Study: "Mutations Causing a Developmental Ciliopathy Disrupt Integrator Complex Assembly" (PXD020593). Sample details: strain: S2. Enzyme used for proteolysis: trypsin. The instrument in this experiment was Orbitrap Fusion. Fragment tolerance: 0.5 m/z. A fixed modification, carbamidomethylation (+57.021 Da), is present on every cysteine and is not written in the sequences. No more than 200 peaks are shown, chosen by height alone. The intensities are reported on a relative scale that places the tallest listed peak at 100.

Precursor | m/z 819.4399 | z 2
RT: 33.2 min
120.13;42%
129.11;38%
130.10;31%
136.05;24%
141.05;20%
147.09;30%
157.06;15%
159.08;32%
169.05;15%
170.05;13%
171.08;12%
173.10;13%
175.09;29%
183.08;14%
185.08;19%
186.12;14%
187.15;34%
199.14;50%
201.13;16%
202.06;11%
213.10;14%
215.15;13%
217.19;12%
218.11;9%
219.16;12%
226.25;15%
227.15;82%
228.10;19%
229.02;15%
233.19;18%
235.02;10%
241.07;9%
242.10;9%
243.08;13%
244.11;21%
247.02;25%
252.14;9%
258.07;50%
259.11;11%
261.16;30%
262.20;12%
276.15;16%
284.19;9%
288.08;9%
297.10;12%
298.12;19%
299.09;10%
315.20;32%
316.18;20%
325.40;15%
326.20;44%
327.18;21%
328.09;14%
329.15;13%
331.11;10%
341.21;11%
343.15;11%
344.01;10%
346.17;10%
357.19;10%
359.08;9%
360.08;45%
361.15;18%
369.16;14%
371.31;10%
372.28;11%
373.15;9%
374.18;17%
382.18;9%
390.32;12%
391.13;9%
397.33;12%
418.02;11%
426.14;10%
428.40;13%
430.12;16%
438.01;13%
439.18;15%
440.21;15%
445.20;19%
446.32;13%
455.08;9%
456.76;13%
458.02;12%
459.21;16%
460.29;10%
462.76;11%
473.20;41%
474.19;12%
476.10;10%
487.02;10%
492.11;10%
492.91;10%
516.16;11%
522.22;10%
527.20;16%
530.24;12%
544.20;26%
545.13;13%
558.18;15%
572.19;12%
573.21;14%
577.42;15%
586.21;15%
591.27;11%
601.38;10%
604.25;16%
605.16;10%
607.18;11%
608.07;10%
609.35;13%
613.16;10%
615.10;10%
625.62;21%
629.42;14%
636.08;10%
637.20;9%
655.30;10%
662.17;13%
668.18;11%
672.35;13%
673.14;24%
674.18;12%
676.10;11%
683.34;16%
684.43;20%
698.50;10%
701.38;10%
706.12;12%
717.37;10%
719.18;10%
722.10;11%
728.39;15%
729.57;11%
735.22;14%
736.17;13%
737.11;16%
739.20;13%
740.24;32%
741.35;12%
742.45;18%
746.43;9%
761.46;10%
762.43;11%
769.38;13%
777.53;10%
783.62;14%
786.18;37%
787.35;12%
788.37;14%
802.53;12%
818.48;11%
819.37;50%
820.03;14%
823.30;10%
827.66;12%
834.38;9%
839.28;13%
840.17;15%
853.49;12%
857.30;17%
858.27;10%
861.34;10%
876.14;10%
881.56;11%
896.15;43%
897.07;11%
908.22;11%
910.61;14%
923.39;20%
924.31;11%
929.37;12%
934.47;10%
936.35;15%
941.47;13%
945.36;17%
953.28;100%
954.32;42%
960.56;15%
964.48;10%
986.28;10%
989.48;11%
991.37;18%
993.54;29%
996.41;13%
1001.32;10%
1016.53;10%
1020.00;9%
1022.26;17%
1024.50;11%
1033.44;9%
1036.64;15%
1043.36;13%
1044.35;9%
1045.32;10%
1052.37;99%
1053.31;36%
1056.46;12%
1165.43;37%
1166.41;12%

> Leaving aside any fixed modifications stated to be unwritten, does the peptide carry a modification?
None to report.

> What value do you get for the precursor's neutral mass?
The value is 1636.865 Da, the product of (m/z − 1.00728) and 2.

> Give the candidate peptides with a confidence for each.
LIVFIVGGVSMSEMR
Probability: 99%

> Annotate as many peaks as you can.
175.09 (y1); 522.22 (y4); 740.24 (y6); 839.28 (y7); 896.15 (y8); 953.28 (y9); 1052.37 (y10); 1165.43 (y11); 227.15 (b2); 326.20 (b3); 473.20 (b4); 586.21 (b5); 742.45 (b7); 157.06 (y1-H2O); 288.08 (y2-H2O); 199.14 (a2); 298.12 (a3); 445.20 (a4); 120.13 (immonium F); 474.19 (b4 M+1); 741.35 (y6 M+1); 897.07 (y8 M+1); 954.32 (y9 M+1); 1053.31 (y10 M+1); 1166.41 (y11 M+1)